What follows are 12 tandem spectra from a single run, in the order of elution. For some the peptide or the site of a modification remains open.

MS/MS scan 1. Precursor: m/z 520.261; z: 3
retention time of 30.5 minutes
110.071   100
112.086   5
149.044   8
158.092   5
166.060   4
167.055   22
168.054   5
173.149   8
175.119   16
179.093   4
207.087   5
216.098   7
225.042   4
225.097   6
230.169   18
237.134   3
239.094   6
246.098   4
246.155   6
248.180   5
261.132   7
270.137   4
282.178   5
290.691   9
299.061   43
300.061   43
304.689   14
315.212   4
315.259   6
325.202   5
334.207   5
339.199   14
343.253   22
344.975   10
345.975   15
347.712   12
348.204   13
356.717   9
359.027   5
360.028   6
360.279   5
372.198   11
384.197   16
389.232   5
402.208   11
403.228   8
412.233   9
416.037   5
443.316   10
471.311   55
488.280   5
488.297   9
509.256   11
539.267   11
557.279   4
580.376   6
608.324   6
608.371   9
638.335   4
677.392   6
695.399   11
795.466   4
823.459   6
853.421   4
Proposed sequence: (+229.16)-LQHSQVHS(+79.97)SAR (probable); or (+229.16)-LQHSQVHSS(+79.97)AR (unlikely)
Localization is not certain.
Elemental formula: C59[13C]4H105N21[15N]O22P | Share of listed intensity explained: 56% | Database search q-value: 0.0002 | Neutral mass: 1557.761 Da
Assigned peaks, taking the likeliest candidate:
  110.071 Imm-H
  471.311 b2
  343.253 b1
  230.169 intact tag
  175.119 y1
  304.689 b3++
  339.199 b4-H2O++
  348.204 b4++
  695.399 b4
  402.208 y4-H3PO4
  539.267 y5-H3PO4
  443.316 a2
  412.233 b5++
  608.371 b3
  403.228 b5-H2O++
  216.098 internal-SQ
  823.459 b5
  225.097 internal-HS
  580.376 a3
  246.155 y2
  677.392 b4-H2O
  608.324 b9-H3PO4++
  315.259 a1
  207.087 internal-HS-H2O
  158.092 y1-NH3
  112.086 Imm-R-NH3
  270.137 y5-H3PO4++
  638.335 y6-H3PO4
  795.466 a5
  853.421 y8-H3PO4
  237.134 internal-VH

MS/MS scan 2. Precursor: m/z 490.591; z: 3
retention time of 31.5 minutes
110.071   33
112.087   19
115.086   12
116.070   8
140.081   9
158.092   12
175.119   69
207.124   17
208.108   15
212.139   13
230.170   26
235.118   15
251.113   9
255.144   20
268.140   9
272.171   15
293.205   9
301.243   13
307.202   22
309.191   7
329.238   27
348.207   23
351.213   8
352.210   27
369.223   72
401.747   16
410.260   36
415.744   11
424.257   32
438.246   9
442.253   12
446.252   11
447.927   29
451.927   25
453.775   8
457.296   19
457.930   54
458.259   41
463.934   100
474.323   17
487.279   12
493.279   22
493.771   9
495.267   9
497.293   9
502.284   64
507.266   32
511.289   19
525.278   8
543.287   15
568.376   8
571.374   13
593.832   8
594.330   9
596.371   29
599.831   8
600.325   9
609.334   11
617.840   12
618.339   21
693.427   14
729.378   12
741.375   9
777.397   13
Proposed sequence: (+229.16)-VQRPHSS(+79.97)PPR (confident)
Elemental formula: C57[13C]4H102N20[15N]O19P | Share of listed intensity explained: 47% | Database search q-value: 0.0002 | Neutral mass: 1468.751 Da
Assigned peaks:
  369.223 y3
  175.119 y1
  502.284 b7-H3PO4++
  457.930 precursor-H3PO4+++
  110.071 Imm-H
  424.257 b5++
  596.371 b3-NH3
  329.238 b1
  230.170 intact tag
  307.202 b3++
  255.144 y2-NH3
  112.087 Imm-R-NH3
  457.296 b2
  207.124 internal-PH-CO
  235.118 internal-PH
  272.171 y2
  693.427 b4-NH3
  301.243 a1
  158.092 y1-NH3
  415.744 b5-NH3++
  438.246 y4-H3PO4
  351.213 y3-H2O
  525.278 y5-H3PO4

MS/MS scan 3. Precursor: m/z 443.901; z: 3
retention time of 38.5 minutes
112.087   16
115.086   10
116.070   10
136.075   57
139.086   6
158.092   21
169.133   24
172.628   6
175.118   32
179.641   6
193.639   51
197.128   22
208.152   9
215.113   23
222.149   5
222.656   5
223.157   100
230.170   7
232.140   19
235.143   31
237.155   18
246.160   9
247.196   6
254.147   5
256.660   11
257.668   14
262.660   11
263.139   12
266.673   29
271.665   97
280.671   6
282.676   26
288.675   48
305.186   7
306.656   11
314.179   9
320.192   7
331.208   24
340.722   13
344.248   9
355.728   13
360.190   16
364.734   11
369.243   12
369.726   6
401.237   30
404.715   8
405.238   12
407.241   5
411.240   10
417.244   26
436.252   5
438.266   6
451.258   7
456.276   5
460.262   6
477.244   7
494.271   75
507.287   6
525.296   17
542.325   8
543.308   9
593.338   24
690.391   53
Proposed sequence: (+229.16)-RSS(+79.97)PVYVGR (confident)
Elemental formula: C52[13C]4H94N16[15N]O18P | Share of listed intensity explained: 56% | Neutral mass: 1328.681 Da
Assigned peaks:
  271.665 b3-H3PO4++
  494.271 y4
  136.075 Imm-Y
  690.391 y6
  193.639 b1++
  175.118 y1
  235.143 internal-VY-CO
  593.338 y5
  331.208 y3
  169.133 internal-PV-CO
  215.113 y2-NH3
  197.128 internal-PV
  158.092 y1-NH3
  232.140 y2
  237.155 b2++
  112.087 Imm-R-NH3
  360.190 internal-PVY
  263.139 internal-VY
  411.240 precursor-H3PO4+++
  314.179 y3-NH3
  542.325 b3-H3PO4
  320.192 b4-H3PO4++
  477.244 y4-NH3
  230.170 intact tag
  451.258 b6-H3PO4++
  369.726 b5-H3PO4++
  456.276 b2-NH3

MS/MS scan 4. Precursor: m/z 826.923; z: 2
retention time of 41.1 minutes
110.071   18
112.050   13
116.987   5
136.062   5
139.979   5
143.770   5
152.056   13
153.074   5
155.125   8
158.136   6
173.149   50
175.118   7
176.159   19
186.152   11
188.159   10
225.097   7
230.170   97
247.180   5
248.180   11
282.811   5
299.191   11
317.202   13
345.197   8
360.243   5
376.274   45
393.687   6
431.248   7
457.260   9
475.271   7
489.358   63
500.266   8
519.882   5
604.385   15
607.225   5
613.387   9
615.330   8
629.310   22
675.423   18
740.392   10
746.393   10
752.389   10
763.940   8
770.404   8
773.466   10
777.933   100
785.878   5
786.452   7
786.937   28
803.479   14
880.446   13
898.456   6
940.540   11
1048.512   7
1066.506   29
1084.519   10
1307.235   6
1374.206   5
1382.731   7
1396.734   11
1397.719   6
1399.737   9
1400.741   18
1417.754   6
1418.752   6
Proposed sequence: (+229.16)-SASAS(+79.97)HQADIK(+229.16) (probable); or (+229.16)-SAS(+79.97)ASHQADIK(+229.16) (unlikely)
Localization is not certain.
Elemental formula: C61[13C]8H116N17[15N]2O25P | Share of listed intensity explained: 52% | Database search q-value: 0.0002 | Neutral mass: 1651.831 Da
Assigned peaks, taking the likeliest candidate:
  777.933 precursor-H3PO4++
  230.170 intact tag
  489.358 y2
  376.274 y1
  1066.506 b9-H3PO4
  110.071 Imm-H
  675.423 y4
  604.385 y3
  803.479 y5
  317.202 b1
  880.446 b7-H3PO4
  940.540 y6
  752.389 b6-H3PO4
  457.260 b3-H2O
  615.330 b5-H3PO4
  786.452 y5-NH3
  475.271 b3
  360.243 a2

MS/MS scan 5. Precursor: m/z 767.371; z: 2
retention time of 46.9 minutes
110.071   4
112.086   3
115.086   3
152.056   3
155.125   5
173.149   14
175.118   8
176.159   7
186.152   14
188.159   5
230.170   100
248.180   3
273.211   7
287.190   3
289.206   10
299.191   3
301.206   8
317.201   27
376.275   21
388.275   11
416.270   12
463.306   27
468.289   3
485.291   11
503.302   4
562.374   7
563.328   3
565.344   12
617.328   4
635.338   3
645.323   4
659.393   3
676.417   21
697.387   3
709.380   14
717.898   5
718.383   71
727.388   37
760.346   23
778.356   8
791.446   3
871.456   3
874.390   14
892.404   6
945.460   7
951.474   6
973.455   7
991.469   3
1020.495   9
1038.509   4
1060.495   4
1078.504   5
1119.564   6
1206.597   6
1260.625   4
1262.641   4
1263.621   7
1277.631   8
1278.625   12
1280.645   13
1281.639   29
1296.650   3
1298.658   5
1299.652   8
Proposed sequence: (+229.16)-SVS(+79.97)C(+57.02)DNVSK(+229.16) (confident)
Elemental formula: C54[13C]8H107N14[15N]2O24PS | Share of listed intensity explained: 56% | Neutral mass: 1532.727 Da
Assigned peaks:
  230.170 intact tag
  718.383 precursor-H3PO4++
  317.201 b1
  463.306 y2
  760.346 b5-H3PO4
  676.417 y4
  376.275 y1
  874.390 b6-H3PO4
  416.270 b2
  485.291 b3-H3PO4
  388.275 a2
  289.206 a1
  1020.495 y7-H3PO4
  562.374 y3
  973.455 b7-H3PO4
  1119.564 y8-H3PO4
  951.474 y6
  1060.495 b8-H3PO4
  645.323 b4-H3PO4
  791.446 y5
  659.393 y4-NH3

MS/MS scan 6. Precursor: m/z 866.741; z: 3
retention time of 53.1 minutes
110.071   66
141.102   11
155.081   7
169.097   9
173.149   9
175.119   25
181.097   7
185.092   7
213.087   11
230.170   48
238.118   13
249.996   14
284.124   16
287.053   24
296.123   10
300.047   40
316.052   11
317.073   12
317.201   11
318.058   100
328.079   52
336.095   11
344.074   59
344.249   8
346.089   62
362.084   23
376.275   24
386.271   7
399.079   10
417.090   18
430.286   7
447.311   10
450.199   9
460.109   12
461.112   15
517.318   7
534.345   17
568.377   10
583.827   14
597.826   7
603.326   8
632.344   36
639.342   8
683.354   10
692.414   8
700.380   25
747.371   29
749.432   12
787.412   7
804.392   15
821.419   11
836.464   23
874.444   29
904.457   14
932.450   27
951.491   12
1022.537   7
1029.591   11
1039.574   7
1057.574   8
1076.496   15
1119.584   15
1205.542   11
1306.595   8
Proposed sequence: (+229.16)-RLS(+79.97)VSESSHTESDSSPPMTVR (possible); or (+229.16)-RLSVS(+79.97)ESSHTESDSSPPMTVR (unlikely); or (+229.16)-RLSVSES(+79.97)SHTESDSSPPMTVR (unlikely); or (+229.16)-RLSVSESS(+79.97)HTESDSSPPMTVR (unlikely)
Localization is not certain.
Neutral mass: 2597.201 Da
Assigned peaks, taking the likeliest candidate:
  110.071 Imm-H
  230.170 intact tag
  874.444 y8
  700.380 y6
  175.119 y1
  1076.496 y10
  1205.542 y11
  683.354 y6-NH3
  568.377 b3-H3PO4
  1057.574 b8-H3PO4
  1306.595 y12
  603.326 y5
  386.271 b1
  787.412 y7
  597.826 b9-H3PO4++

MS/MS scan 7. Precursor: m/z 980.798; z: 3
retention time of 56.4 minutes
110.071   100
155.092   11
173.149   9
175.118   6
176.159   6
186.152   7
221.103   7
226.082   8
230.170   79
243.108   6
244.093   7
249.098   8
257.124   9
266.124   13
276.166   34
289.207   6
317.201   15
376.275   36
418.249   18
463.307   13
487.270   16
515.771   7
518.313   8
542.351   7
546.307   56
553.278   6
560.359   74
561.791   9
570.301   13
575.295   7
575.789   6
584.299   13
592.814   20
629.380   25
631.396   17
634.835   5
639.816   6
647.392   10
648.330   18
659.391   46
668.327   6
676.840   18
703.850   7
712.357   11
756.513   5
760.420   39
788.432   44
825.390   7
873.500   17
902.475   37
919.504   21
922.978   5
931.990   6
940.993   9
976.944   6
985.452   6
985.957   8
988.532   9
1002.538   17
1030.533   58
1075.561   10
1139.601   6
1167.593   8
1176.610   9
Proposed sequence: (+229.16)-STQIENQHQGAQDTSDLMS(+79.97)PSK(+229.16) (confident)
Elemental formula: C112[13C]8H197N32[15N]2O47PS | Share of listed intensity explained: 81% | Neutral mass: 2939.372 Da
Assigned peaks:
  110.071 Imm-H
  230.170 intact tag
  560.359 y3
  1030.533 b7
  546.307 b3
  659.391 b4
  788.432 b5
  760.420 y5-H3PO4
  902.475 b6
  376.275 y1
  629.380 y4-H3PO4
  676.840 b10++
  418.249 b2
  648.330 b9++
  1002.538 a7
  873.500 y6-H3PO4
  631.396 a4
  317.201 b1
  584.299 b8++
  266.124 internal-QH
  463.307 y2
  712.357 b11++
  1075.561 y8-H3PO4
  988.532 y7-H3PO4
  1176.610 y9-H3PO4
  257.124 internal-QGA
  226.082 internal-EN-H2O
  1167.593 b8
  518.313 a3
  985.957 b16++ M+1
  575.295 b8-H2O++
  542.351 y3-H2O
  703.850 b11-NH3++
  825.390 b13-NH3++
  244.093 internal-EN
  289.207 a1
  575.789 b8-NH3++
  668.327 b10-NH3++
  985.452 b16++
  243.108 internal-NQ
  976.944 b16-NH3++
  639.816 b9-NH3++
  1139.601 a8

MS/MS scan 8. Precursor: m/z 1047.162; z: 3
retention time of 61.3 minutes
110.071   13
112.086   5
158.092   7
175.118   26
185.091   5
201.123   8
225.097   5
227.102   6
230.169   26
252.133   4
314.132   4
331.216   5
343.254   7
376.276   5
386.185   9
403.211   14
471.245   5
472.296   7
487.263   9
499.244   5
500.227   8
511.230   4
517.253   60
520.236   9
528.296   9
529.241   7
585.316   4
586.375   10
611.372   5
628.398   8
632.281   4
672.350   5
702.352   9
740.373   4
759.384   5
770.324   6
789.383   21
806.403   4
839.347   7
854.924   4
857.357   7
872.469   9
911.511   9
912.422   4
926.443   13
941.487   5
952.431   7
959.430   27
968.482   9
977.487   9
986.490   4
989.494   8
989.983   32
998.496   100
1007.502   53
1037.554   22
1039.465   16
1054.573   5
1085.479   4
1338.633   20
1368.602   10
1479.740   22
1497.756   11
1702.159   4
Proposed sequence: (+229.16)-TQS(+79.97)GSSLSLASAATTEPESVHSGGTPSQR (likely); or (+229.16)-TQSGS(+79.97)SLSLASAATTEPESVHSGGTPSQR (unlikely)
Localization is not certain.
Neutral mass: 3138.464 Da
Assigned peaks, taking the likeliest candidate:
  1007.502 y10-H2O
  230.169 intact tag
  175.118 y1
  789.383 y8
  1338.633 y13
  1039.465 b8-H2O
  926.443 y9
  110.071 Imm-H
  386.185 y8-H2O++
  872.469 b7-H3PO4
  487.263 y4
  702.352 y7
  528.296 b3-H3PO4
  839.347 b6-H2O
  952.431 b7-H2O
  857.357 b6
  158.092 y1-NH3
  770.324 b5
  759.384 b6-H3PO4
  672.350 b5-H3PO4
  331.216 b1
  112.086 Imm-R-NH3
  314.132 internal-PES
  585.316 b4-H3PO4

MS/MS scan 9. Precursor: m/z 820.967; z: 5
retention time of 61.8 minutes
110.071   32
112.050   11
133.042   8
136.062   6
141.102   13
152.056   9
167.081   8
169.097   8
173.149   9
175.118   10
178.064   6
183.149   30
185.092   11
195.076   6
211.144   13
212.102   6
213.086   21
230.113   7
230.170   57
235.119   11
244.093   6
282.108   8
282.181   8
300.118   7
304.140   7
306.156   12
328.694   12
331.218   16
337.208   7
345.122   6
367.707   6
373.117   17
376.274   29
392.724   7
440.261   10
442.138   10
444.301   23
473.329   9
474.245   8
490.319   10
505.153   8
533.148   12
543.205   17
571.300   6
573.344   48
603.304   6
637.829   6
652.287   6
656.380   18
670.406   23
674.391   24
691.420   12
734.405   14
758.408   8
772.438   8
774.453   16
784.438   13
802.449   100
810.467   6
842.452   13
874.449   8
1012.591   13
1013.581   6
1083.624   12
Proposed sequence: (+229.16)-TLETQPLAPDC(+57.02)C(+57.02)PSDQDPAPAHPS(+79.97)PHAS(+79.97)PM(+15.99)NK(+229.16) (likely)
Neutral mass: 4099.799 Da
Assigned peaks:
  802.449 b5
  230.170 intact tag
  573.344 b3
  110.071 Imm-H
  183.149 internal-PL-CO
  376.274 y1
  674.391 b4
  444.301 b2
  670.406 y4-CH4SO
  213.086 internal-PD
  656.380 b4-H2O
  543.205 internal-PSDQD
  373.117 internal-PDC(+57.02)
  331.218 b1
  774.453 a5
  734.405 y4
  211.144 internal-PL
  141.102 internal-AP-CO
  784.438 b5-H2O
  1012.591 b7
  1083.624 b8
  533.148 internal-PDC(+57.02)C(+57.02)
  306.156 internal-PAH
  185.092 internal-PS
  235.119 internal-HP
  490.319 y2
  282.181 internal-PLA
  474.245 internal-PAPAH
  169.097 internal-AP
  282.108 internal-PSD-H2O
  505.153 internal-C(+57.02)C(+57.02)PS
  133.042 Imm-C(cam)
  167.081 internal-PS-H2O
  230.113 internal-TQ
  300.118 internal-PSD
  212.102 internal-TQ-H2O
  571.300 internal-PAPAHP
  244.093 internal-DQ
  345.122 internal-C(+57.02)PS
  367.707 y4++

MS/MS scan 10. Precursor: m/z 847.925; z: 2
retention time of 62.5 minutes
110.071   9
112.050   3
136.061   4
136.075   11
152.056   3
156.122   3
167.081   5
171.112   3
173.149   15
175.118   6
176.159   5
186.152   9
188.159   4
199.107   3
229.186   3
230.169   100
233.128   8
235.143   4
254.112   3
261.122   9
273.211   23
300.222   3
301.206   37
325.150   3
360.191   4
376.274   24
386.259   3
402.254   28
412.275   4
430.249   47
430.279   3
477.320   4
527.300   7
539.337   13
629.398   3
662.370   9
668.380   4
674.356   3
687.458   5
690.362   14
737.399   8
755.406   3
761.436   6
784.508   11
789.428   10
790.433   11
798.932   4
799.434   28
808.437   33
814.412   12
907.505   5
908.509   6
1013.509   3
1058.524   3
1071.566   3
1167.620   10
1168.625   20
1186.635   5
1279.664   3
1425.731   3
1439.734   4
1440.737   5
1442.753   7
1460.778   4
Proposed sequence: (+229.16)-AEPYVAS(+79.97)EYK(+229.16) (confident)
Elemental formula: C69[13C]8H118N13[15N]2O25P | Share of listed intensity explained: 64% | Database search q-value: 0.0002 | Neutral mass: 1693.835 Da
Assigned peaks:
  230.169 intact tag
  430.249 b2
  301.206 b1
  808.437 y5-H3PO4
  402.254 a2
  376.274 y1
  273.211 a1
  690.362 b4
  539.337 y2
  136.075 Imm-Y
  1167.620 y8-H3PO4
  789.428 b5
  261.122 internal-PY
  662.370 a4
  737.399 y4-H3PO4
  233.128 internal-PY-CO
  527.300 b3
  761.436 a5
  907.505 y6-H3PO4
  360.191 internal-PYV
  668.380 y3
  798.932 precursor-H3PO4++
  1058.524 b8-H3PO4
  171.112 internal-VA

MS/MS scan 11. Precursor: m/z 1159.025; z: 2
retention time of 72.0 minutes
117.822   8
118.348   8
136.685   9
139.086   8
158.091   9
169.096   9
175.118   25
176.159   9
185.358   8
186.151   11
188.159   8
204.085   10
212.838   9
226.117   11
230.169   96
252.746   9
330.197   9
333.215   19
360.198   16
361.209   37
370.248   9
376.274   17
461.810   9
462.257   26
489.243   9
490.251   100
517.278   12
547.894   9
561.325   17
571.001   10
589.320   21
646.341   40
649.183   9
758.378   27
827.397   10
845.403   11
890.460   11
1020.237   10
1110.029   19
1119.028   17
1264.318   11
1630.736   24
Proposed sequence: (+229.16)-MEVGPFSTGQES(+79.97)PTAENAR (possible); or (+229.16)-MEVGPFS(+79.97)TGQESPTAENAR (unlikely); or (+229.16)-MEVGPFST(+79.97)GQESPTAENAR (unlikely)
Localization is not certain.
Neutral mass: 2316.035 Da
Assigned peaks, taking the likeliest candidate:
  490.251 b2
  230.169 intact tag
  646.341 b4
  361.209 b1
  758.378 y7
  462.257 a2
  175.118 y1
  1630.736 y16-H3PO4
  589.320 b3
  1110.029 precursor-H3PO4++
  333.215 a1
  561.325 a3
  360.198 y3
  890.460 b6
  827.397 y8-H3PO4
  158.091 y1-NH3
  489.243 y4

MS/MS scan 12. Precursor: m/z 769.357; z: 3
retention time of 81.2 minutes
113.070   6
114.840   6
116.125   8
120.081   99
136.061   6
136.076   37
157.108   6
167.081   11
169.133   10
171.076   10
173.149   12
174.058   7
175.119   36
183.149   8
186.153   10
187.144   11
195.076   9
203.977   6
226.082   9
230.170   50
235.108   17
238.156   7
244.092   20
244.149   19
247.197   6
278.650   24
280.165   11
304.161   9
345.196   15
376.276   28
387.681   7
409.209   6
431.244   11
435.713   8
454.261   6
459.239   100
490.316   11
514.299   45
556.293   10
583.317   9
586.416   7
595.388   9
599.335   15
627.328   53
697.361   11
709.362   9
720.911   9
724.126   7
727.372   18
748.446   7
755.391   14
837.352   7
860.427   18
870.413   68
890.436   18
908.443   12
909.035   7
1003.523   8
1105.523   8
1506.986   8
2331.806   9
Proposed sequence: (+229.16)-DNPAQDFSTLYGSS(+79.97)PLER (probable)
Elemental formula: C94[13C]4H150N24[15N]O37P | Share of listed intensity explained: 63% | Neutral mass: 2305.049 Da
Assigned peaks:
  459.239 b2
  120.081 Imm-F
  870.413 b6
  627.328 b4
  230.170 intact tag
  514.299 y4
  136.076 Imm-Y
  175.119 y1
  244.092 internal-QD
  890.436 y8-H3PO4
  727.372 y7-H3PO4
  235.108 internal-FS
  599.335 a4
  345.196 b1
  755.391 b5
  431.244 a2
  556.293 b3
  304.161 y2
  583.317 y5-H3PO4
  1003.523 y9-H3PO4
  157.108 y1-H2O

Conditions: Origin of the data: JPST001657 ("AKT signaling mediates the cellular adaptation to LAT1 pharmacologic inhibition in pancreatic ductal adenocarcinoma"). Organism of origin: Homo sapiens. Digestion was done with trypsin. Run on Q Exactive.